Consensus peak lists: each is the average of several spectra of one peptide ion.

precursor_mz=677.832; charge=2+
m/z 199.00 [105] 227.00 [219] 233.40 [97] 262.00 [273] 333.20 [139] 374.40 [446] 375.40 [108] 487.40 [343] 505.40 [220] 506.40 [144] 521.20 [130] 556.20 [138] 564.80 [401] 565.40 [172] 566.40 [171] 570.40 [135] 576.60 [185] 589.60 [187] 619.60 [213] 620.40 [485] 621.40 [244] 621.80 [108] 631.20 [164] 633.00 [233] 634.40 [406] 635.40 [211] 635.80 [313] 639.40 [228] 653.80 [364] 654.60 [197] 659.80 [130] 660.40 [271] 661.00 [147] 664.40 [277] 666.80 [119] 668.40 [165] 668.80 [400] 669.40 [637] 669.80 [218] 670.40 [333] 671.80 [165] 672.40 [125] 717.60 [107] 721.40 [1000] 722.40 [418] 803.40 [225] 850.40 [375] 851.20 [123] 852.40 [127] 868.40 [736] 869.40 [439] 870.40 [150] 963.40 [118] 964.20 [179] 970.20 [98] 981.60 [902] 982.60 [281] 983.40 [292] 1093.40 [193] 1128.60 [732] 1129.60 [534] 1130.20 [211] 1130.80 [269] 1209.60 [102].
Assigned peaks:
m/z 262.00: y2
m/z 505.40: y5
m/z 620.40: y6
m/z 721.40: y7
m/z 868.40: y8
m/z 981.60: y9
m/z 1128.60: y10
m/z 564.80: y10^2
m/z 374.40: b3
m/z 487.40: b4
m/z 634.40: b5
m/z 850.40: b7
m/z 717.60: b6-18
m/z 668.80: prec-18^2
m/z 375.40: b3 iso1
m/z 621.40: y6 iso1
m/z 635.40: b5 iso1
m/z 722.40: y7 iso1
m/z 869.40: y8 iso1
m/z 982.60: y9 iso1
m/z 1129.60: y10 iso1
Putative peptide: IIM(ox)LFTDGGEDK
Certainty: 0.99
Elemental formula: C59H95N13O21S
Theoretical neutral mass: 1353.6486 Da
Share of listed intensity explained: 52%
Bonds covered: 7 of 11
Residues whose order the peaks leave open: G8-E10, D11-K12

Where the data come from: The sample originates from Danio rerio. The spectra were recorded with CID fragmentation. Fragment masses are of low resolution, good to about 0.5 m/z.